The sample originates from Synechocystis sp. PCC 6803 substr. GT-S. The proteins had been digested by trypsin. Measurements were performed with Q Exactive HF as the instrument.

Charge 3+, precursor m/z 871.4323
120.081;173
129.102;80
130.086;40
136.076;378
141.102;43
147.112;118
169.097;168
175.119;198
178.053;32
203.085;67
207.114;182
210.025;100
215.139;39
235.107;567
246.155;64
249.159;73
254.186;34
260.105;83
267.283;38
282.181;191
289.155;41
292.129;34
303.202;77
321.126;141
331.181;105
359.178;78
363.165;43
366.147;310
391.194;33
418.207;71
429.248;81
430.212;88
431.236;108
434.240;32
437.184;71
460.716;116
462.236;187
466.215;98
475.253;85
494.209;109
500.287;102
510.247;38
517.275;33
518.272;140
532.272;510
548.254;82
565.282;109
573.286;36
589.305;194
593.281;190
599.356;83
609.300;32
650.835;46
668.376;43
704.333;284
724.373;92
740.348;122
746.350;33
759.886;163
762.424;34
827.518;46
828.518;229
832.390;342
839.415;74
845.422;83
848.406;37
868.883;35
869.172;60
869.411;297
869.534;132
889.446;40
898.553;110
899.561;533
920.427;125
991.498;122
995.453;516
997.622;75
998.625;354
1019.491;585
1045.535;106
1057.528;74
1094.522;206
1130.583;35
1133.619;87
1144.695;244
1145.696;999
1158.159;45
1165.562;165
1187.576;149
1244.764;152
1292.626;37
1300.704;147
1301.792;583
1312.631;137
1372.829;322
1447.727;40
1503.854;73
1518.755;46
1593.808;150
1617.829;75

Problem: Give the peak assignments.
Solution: 175.12 is y1, 246.16 is y2, 431.24 is y4, 518.27 is y5, 589.31 is y6, 704.33 is y7, 832.39 is y8, 995.45 is y9, 1094.52 is y10, 1165.56 is y11, 1312.63 is y12, 1593.81 is y15, 920.43 is b8, 460.72 is b8++, 1019.49 is b9, 510.25 is b9++, 1187.58 is b11, 650.84 is b12++, 1447.73 is b13, 724.37 is b13++, 1518.76 is b14, 759.89 is b14++, 1617.83 is b15, 991.50 is a9, 282.18 is int(PAL), 391.19 is int(VYQ), 429.25 is int(PALF), 462.24 is int(AVYQ), 500.29 is int(PALFA), 599.36 is int(PALFAV), 120.08 is imm(F), 136.08 is imm(Y)

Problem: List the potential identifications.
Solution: RTYEQGQGVPALFAVYQDASGQAR
How sure: very high
Lower-ranked matches: n/a